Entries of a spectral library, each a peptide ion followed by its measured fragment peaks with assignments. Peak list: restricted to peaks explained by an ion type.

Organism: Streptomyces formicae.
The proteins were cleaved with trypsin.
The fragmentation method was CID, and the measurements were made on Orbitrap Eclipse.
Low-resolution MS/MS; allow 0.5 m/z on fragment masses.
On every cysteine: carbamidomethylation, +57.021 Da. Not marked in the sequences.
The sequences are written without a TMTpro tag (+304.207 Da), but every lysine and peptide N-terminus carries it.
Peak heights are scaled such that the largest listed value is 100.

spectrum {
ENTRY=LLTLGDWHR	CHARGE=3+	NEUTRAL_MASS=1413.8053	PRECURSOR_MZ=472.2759
# m/z	intensidade	atribuição
918.4	4	b6 M+1
917.5	9	b6
884.4	6	y7
783.4	15	y6
745.5	10	b4
671.3	29	y5 M+1
670.3	100	y5
633.3	14	b3 M+1
632.5	82	b3
620.8	9	b8++
614.4	41	b3-H2O
613.2	17	y4
552.3	24	b7++
532.5	5	b2 M+1
531.4	37	b2
498.2	14	y3
466.2	32	parent-H2O+++
450.3	6	b6-H2O++
442.7	20	y7++
418.3	21	b1
401.8	6	b5++
392.2	43	y6++
373.3	5	b4++
364.2	27	b4-H2O++
335.7	24	y5++
316.8	9	b3++
312.2	13	y2
307.2	5	y4++
175.1	7	y1
159.0	5	immonium W
}
Reliability: secure, 99%